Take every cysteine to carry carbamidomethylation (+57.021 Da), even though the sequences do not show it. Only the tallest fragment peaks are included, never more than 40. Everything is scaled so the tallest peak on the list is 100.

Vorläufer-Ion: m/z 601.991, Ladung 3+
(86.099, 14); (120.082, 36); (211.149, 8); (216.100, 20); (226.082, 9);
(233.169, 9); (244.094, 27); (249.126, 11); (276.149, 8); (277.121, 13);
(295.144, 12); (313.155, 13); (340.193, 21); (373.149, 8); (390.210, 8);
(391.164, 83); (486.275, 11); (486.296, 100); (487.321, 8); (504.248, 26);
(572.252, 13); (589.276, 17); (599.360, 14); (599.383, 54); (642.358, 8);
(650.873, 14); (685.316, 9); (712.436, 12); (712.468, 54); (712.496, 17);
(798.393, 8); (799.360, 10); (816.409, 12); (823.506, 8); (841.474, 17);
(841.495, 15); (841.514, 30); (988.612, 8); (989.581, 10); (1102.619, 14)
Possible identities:
* NEFIPTNFEILPLEK | almost certain, 99%
Mods: none
Cleavages seen: 8 of 14
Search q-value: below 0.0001
Protein: Insulin-degrading enzyme (IDE, P14735)
Protein positions: 528-542
Species: Homo sapiens
Peak assignments:
486.296 y4
391.164 b3
712.468 y6
599.383 y5
120.082 F immonium
244.094 b2
504.248 b4
216.100 a2
841.495 y7
1102.619 y9
650.873 y11++
86.099 L/I immonium
313.155 internal PTN
277.121 internal EF
295.144 internal PTN-H2O
486.275 y8-NH3++
249.126 internal EF-CO
799.360 b7-NH3
685.316 b6-NH3
226.082 b2-H2O
823.506 y7-H2O
642.358 y11-NH3++
798.393 b7-H2O
373.149 b3-H2O

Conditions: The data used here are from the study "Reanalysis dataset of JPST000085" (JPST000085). The sample was prepared from Homo sapiens. iPSC (585A1) protein digest analysed without prefractionation on a 2-m monolithic silica C18 capillary column, TripleTOF 5600; searched with ProteinPilot, X!Tandem and Comet against UniProt/Swiss-Prot human, 1% FDR. Sample details: strain: 585A1 induced pluripotent stem cell line; material: cells. The sample was digested using trypsin. Instrument used: TripleTOF 5600.